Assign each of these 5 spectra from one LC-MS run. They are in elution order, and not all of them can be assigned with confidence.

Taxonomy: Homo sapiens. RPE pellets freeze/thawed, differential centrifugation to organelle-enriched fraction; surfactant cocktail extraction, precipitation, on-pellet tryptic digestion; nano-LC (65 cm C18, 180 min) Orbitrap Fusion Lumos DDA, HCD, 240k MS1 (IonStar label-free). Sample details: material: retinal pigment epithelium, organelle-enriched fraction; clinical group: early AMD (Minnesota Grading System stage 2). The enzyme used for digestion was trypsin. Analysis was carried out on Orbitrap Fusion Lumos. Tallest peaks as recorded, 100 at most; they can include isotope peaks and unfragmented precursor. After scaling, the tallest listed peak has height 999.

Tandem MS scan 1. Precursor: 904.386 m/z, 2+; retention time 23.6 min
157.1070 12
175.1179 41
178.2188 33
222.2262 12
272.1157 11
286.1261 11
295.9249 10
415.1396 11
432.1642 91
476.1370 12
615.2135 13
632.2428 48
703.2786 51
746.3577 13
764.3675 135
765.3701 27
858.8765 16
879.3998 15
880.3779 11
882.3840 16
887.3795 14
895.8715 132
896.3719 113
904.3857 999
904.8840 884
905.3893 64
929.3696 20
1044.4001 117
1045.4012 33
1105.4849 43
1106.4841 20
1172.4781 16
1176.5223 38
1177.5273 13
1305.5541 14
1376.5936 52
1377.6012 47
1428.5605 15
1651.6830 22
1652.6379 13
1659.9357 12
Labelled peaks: none
Shortlist: not identified
Neutral mass: 1806.757 Da

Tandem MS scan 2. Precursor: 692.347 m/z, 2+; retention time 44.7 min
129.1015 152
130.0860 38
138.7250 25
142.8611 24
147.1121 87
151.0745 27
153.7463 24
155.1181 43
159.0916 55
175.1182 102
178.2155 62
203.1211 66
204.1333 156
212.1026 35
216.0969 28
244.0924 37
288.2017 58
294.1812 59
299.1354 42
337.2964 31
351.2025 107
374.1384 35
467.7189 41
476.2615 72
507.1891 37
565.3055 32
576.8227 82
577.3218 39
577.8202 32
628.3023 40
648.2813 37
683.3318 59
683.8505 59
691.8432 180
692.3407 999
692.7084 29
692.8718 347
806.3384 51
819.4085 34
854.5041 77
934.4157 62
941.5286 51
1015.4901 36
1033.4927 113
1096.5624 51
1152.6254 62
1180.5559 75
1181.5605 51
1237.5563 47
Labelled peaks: 129.1015 y1-H2O+; 130.0860 y1-NH3+; 147.1121 y1+; 204.1333 y2+; 351.2025 y3+; 467.7189 b8++; 565.3055 y5+; 628.3023 y11++; 683.3318 parent-H2O++; 819.4085 b7+; 934.4157 b8+; 1015.4901 b9-H2O+; 1033.4927 b9+; 1180.5559 b10+; 1181.5605 b10+ M+1
Shortlist:
#1 KVD(-h2o)HELDDVFGK (45%)
#2 KVDHELD(-h2o)DVFGK (35%)
#3 KVDHE(-h2o)LDDVFGK (5%)
Organism: Homo sapiens | Neutral mass: 1382.679 Da

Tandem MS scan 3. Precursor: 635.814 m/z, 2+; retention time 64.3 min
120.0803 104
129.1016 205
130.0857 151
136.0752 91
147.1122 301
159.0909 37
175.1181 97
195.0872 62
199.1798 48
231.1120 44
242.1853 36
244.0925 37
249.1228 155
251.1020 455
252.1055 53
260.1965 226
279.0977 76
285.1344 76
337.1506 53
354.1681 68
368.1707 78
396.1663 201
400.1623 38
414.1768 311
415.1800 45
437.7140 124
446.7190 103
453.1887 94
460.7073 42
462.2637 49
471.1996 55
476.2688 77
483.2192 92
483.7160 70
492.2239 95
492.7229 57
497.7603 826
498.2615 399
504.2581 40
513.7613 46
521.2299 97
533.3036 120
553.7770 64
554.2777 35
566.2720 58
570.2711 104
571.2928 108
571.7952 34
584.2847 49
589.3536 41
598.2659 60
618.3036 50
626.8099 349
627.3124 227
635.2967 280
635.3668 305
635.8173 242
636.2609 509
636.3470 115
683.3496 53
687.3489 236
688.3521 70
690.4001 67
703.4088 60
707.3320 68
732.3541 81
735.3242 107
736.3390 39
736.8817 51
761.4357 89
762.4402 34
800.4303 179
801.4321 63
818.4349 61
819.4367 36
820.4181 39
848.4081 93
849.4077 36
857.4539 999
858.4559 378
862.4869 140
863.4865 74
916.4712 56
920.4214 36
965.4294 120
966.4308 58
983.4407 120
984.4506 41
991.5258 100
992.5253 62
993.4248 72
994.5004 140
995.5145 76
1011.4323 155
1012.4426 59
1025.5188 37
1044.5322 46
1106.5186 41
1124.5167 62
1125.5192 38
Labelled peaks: 120.0803 F immonium; 129.1016 y1-H2O+; 130.0857 y1-NH3+; 147.1122 y1+; 195.0872 int HG; 242.1853 y2-H2O+; 249.1228 a2+; 260.1965 y2+; 285.1344 int FH; 396.1663 b3-H2O+; 414.1768 b3+; 415.1800 b3+ M+1; 453.1887 b4-H2O+; 471.1996 b4+; 497.7603 y9++; 498.2615 y9++ M+1; 566.2720 b5-H2O+; 571.2928 y10++; 571.7952 y10++ M+1; 584.2847 b5+; 626.8099 parent-H2O++; 627.3124 parent-H2O++ M+1; 635.8173 parent++; 687.3489 y6+; 688.3521 y6+ M+1; 800.4303 y7+; 801.4321 y7+ M+1; 857.4539 y8+; 858.4559 y8+ M+1; 983.4407 a9+; 984.4506 a9+ M+1; 993.4248 b9-H2O+; 1011.4323 b9+; 1012.4426 b9+ M+1; 1124.5167 b10+; 1125.5192 b10+ M+1
Shortlist:
#1 EFHGLGD(-h2o)C(cam)IIK (90%)
Organism: Homo sapiens | Neutral mass: 1269.613 Da

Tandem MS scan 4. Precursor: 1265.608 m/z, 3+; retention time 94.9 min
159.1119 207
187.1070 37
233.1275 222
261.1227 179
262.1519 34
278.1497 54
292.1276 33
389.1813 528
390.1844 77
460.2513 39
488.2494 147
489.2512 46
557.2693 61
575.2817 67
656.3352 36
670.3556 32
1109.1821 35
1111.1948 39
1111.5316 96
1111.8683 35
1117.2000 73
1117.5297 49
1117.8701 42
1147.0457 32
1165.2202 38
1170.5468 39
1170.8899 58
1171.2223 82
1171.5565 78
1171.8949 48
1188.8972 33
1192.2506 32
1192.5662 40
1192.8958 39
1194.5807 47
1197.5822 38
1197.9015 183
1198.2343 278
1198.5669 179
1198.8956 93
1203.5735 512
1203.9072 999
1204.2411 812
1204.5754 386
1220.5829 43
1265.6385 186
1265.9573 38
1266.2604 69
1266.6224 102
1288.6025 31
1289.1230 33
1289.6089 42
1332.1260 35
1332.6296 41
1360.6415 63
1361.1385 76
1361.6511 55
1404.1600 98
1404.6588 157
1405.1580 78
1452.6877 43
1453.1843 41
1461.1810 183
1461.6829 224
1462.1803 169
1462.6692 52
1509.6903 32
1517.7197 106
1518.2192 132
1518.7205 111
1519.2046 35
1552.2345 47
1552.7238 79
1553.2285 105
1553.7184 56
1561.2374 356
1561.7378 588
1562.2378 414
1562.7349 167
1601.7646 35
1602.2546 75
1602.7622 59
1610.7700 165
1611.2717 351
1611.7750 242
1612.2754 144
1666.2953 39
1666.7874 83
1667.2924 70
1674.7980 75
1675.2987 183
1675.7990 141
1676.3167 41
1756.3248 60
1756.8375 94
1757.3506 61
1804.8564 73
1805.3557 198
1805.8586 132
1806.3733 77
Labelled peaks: 557.2693 y9-H2O++; 656.3352 b6+; 1197.9015 y30+++; 1198.2343 y30+++ M+1; 1198.5669 y30+++ M+2; 1198.8956 y30+++ M+3; 1289.1230 y21++; 1509.6903 b26++
Shortlist:
#1 VTPDRSQTSQDLFSYQALYSYIPQNDDELELR as its M+3 isotope (45%)
#2 NMELNVYGDDVEVDYRSYEVTVENFLRVLTGR (15%)
Neutral mass: 3793.802 Da (M+3 peak)

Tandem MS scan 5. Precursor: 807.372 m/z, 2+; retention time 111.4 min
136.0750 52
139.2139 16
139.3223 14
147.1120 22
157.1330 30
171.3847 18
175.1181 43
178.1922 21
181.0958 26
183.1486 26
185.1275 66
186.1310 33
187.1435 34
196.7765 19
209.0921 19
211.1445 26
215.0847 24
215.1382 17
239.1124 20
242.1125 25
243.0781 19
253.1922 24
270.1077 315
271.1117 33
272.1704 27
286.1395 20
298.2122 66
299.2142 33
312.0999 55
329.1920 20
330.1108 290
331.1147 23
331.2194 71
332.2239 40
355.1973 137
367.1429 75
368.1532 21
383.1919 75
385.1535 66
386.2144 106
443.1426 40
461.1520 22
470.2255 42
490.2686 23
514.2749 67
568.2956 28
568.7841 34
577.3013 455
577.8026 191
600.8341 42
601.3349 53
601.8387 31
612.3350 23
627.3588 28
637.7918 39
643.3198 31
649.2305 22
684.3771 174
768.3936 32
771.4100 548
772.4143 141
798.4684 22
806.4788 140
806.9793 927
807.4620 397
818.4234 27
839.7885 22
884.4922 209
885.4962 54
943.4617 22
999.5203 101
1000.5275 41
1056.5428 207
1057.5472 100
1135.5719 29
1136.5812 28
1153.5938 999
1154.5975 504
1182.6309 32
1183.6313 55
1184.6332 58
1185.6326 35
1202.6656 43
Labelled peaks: 175.1181 y1+; 215.0847 a2+; 243.0781 b2+; 270.1077 int PGD; 271.1117 int PGD M+1; 272.1704 y2+; 286.1395 int GDI; 312.0999 b3-H2O+; 329.1920 y3+; 330.1108 b3+; 331.1147 b3+ M+1; 383.1919 int PGDI; 386.2144 y4+; 443.1426 b4-H2O+; 461.1520 b4+; 470.2255 int PGDIS; 514.2749 y5+; 568.2956 y12-H2O++; 568.7841 y12-NH3++; 577.3013 y12++; 577.8026 y12++ M+1; 627.3588 y6+; 684.3771 y7+; 771.4100 y8+; 772.4143 y8+ M+1; 884.4922 y9+; 885.4962 y9+ M+1; 999.5203 y10+; 1000.5275 y10+ M+1; 1056.5428 y11+; 1057.5472 y11+ M+1; 1153.5938 y12+; 1154.5975 y12+ M+1
Shortlist:
#1 C(pyrocam)VSMPGDISGLQGGPR (75%)
Neutral mass: 1612.729 Da